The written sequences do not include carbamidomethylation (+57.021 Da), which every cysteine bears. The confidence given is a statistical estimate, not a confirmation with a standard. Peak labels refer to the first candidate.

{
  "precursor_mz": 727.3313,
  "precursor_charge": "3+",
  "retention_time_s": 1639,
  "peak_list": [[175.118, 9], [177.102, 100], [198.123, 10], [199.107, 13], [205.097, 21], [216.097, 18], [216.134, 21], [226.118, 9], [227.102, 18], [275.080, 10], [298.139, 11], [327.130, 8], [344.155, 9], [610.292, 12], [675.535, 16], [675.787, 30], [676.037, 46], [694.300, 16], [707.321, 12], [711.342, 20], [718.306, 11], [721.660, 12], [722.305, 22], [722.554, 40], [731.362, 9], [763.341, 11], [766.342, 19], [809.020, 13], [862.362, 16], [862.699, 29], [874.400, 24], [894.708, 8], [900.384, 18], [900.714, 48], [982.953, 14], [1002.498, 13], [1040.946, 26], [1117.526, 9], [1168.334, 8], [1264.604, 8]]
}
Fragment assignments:
731.362: y13^2
982.953: y17^2
216.097: b2
344.155: b3
327.130: b3-NH3
721.660: precursor-NH3^3
Candidate: SQQQSCPTCSTSLLNGHFK
Match confidence: weak, 55%
Precursor neutral mass: 2178.972 Da

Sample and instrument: Protease used: trypsin. The peptide ions were fragmented by HCD.